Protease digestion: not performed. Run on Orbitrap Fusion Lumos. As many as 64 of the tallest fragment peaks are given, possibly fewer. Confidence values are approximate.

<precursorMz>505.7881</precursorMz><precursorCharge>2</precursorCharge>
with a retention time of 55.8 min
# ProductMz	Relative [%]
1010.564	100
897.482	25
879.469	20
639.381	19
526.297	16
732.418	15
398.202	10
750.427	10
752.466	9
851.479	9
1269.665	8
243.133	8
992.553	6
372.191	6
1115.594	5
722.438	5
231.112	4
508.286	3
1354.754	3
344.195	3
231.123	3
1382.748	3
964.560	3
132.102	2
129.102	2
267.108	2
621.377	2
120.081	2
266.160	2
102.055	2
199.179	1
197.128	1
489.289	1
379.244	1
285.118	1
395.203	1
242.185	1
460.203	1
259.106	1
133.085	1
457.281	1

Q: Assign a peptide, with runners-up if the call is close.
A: [-17.0265]-QFIIKHEL
Certainty: firm, 99%

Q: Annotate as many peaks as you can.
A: 102.055 [imm. E]; 120.081 [imm. F]; 132.102 [y1]; 231.112 [a2]; 242.185 [internal IK]; 243.133 [y2-H2O]; 259.106 [b2]; 266.160 [internal KH]; 267.108 [internal HE]; 344.195 [a3]; 372.191 [b3]; 379.244 [internal IKH]; 395.203 [internal KHE]; 398.202 [y3]; 508.286 [y4-H2O]; 526.297 [y4]; 639.381 [y5]; 722.438 [a6]; 732.418 [b6-H2O]; 750.427 [b6]; 752.466 [y6]; 851.479 [a7]; 879.469 [b7]; 1010.564 [parent]